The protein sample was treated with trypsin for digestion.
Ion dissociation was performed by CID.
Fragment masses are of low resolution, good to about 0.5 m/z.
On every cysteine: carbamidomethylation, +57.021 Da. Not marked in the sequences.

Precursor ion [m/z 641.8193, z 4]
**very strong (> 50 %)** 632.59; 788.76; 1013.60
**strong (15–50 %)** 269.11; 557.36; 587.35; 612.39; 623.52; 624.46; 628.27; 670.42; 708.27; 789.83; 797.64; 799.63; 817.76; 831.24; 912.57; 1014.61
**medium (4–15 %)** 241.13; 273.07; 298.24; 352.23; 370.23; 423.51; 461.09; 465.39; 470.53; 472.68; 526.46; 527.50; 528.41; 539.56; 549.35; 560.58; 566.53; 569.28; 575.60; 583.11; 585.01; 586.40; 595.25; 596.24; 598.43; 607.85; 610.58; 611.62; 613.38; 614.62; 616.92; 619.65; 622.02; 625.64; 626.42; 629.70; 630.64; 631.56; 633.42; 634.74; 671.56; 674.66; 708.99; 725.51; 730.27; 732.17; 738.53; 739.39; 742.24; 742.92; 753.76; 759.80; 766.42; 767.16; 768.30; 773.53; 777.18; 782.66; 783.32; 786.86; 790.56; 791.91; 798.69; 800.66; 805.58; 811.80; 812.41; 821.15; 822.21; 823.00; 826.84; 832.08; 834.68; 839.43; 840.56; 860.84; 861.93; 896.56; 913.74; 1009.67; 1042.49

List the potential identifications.
LSSGK(+8.01)EQFTYFPNFFHQTGQGK(+8.01) (0.99)

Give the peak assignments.
586.40 y10^2; 626.42 y6; 708.27 y12^2; 738.53 b7; 788.76 y20^3; 817.76 y21^3; 840.56 y14^2; 1042.49 y17^2

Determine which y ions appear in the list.
y6, y10, y12, y14, y17, y20 and y21.